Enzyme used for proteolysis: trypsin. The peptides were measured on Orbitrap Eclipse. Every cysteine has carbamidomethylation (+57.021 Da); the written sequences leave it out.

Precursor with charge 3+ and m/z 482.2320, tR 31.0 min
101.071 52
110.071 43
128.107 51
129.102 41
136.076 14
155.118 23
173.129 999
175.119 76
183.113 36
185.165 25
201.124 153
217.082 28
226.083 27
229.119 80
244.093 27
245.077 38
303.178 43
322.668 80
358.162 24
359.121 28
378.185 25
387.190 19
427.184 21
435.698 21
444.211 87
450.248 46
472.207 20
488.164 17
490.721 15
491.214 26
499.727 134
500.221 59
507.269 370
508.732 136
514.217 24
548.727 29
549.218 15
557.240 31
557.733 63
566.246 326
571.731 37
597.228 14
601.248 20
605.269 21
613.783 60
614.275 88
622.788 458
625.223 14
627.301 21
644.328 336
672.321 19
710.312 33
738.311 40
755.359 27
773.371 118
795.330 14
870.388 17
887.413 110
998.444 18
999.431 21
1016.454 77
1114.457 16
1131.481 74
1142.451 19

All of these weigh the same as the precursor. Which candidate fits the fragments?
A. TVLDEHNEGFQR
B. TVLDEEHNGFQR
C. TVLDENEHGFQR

C

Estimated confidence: near certain, 99%
Peaks accounted for:
101.071  imm(Q)
110.071  imm(H)
173.129  a2
175.119  y1
183.113  b2-H2O
201.124  b2
217.082  internal-DE-CO
226.083  internal-EN-H2O
229.119  internal-LD
244.093  internal-EN
245.077  internal-DE
303.178  y2
322.668  y5^2
358.162  internal-LDE
359.121  internal-DEN
378.185  y6-H2O^2
387.190  y6^2
435.698  y7-NH3^2
444.211  y7^2
450.248  y3
472.207  internal-LDEN
488.164  internal-DENE
499.727  y8-H2O^2
500.221  y8-NH3^2
507.269  y4
508.732  y8^2
557.240  y9-H2O^2
557.733  y9-NH3^2
566.246  y9^2
613.783  y10-H2O^2
614.275  y10-NH3^2
622.788  y10^2
627.301  y5-NH3
644.328  y5
672.321  b6
755.359  y6-H2O
773.371  y6
870.388  y7-NH3
887.413  y7
998.444  y8-H2O
999.431  y8-NH3
1016.454  y8
1114.457  y9-NH3
1131.481  y9